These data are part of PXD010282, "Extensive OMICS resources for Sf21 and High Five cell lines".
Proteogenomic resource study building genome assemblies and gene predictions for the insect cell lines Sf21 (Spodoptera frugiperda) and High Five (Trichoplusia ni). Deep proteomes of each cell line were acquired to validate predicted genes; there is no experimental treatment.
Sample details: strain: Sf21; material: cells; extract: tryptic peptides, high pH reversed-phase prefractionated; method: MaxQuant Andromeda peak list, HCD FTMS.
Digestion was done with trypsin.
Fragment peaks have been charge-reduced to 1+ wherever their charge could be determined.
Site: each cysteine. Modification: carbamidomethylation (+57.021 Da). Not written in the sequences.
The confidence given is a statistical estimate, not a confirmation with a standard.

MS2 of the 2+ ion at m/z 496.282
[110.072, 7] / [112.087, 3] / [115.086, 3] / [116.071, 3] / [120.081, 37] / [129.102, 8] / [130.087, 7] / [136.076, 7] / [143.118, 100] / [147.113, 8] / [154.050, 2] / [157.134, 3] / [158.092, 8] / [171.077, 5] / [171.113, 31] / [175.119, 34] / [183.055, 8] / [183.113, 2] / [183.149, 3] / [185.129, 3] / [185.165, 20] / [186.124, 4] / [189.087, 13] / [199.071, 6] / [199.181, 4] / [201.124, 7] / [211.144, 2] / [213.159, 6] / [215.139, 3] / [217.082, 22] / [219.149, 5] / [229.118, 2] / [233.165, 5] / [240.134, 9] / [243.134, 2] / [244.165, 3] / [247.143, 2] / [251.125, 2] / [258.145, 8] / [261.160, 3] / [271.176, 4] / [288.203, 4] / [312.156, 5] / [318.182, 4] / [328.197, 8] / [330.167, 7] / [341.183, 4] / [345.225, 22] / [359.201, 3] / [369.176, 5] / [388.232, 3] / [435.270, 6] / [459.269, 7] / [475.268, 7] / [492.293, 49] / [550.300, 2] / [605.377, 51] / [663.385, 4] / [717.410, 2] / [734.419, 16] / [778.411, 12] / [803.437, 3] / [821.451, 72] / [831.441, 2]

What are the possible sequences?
{"GLSELFGLR": 0.99}

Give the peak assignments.
immonium R-NH3 at 112.09 | immonium F at 120.08 | a2 at 143.12 | y1-NH3 at 158.09 | b2 at 171.11 | y1 at 175.12 | internal LS-H2O at 183.11 | internal SE-CO at 189.09 | internal SE-H2O at 199.07 | internal LS at 201.12 | internal EL-CO at 215.14 | internal SE at 217.08 | internal LF-CO at 233.17 | b3-H2O at 240.13 | internal EL at 243.13 | b3 at 258.15 | internal LF at 261.16 | y2-NH3 at 271.18 | y2 at 288.20 | internal LSE-H2O at 312.16 | internal LFG at 318.18 | y3-NH3 at 328.20 | internal LSE at 330.17 | y3 at 345.23 | y6-NH3²⁺ at 359.20 | b4-H2O at 369.18 | y4-NH3 at 475.27 | y4 at 492.29 | y5 at 605.38 | y6 at 734.42 | y7-H2O at 803.44 | y7 at 821.45